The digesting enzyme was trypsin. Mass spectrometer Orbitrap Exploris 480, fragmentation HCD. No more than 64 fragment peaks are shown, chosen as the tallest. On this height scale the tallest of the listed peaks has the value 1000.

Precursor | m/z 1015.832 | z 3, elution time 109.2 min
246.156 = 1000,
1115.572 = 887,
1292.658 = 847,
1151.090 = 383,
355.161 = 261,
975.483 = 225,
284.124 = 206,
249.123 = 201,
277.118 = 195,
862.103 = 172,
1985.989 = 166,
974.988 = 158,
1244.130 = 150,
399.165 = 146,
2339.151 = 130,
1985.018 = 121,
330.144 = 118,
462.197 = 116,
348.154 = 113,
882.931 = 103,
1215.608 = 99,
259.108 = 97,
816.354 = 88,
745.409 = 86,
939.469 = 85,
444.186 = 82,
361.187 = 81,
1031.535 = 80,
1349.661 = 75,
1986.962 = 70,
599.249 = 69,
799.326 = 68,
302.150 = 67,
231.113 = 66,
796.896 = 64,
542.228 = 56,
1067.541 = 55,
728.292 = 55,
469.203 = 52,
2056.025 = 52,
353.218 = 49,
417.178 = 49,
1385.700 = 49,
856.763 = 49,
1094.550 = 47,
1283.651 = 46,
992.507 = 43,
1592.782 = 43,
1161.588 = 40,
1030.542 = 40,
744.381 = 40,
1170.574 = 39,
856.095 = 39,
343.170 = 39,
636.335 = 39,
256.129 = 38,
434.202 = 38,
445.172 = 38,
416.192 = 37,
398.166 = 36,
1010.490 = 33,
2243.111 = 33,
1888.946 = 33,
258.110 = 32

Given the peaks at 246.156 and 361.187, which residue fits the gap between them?
The two peaks differ by 115.031; this matches asparagine (N) with deamidation, residue mass 115.027.

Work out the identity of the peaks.
246.16 is y2 +AR, 361.19 is y3 +N(deam), 745.41 is y6 +RVE, 1592.78 is y13, 796.90 is y13^2+, 882.93 is y15^2+ +GD, 939.47 is y16^2+ +I, 974.99 is y17^2+ +A, 1031.54 is y18^2+ +I, 1115.57 is y20^2+ +PA, 1151.09 is y21^2+ +A, 1215.61 is y22^2+ +E, 1244.13 is y23^2+ +G, 1292.66 is y24^2+ +P, 1349.66 is y25^2+ +N, 277.12 is b2 +EF, 348.15 is b3 +A, 462.20 is b4 +N, 816.35 is b8, 343.17 is y3-H2O, 1283.65 is y24-H2O^2+, 259.11 is b2-H2O, 330.14 is b3-H2O, 444.19 is b4-H2O, 445.17 is b4-NH3, 542.23 is b5-NH3, 599.25 is b6-NH3, 728.29 is b7-NH3, 799.33 is b8-NH3, 249.12 is a2, 434.20 is a4, 258.11 is GEA internal, 284.12 is PGE internal, 353.22 is APAI internal, 355.16 is PGEA internal, 398.17 is NPGE internal, 975.48 is y17^2+ 13C

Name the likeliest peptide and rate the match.
1. EFANPGEAPAIAIGDEVEVYLDRVEN(deam)AR (confidence 99%)

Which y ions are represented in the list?
y2, y3, y6, y13, y15, y16, y17, y18, y20, y21, y22, y23, y24 and y25.

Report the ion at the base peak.
For m/z 246.156, the assignment is y2: the last 2 residues (AR), charge 1+.

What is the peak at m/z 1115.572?
The signal at m/z 1115.572 is annotated y20^2+: the last 20 residues (PAIAIGDEVEVYLDRVENAR), charge 2+.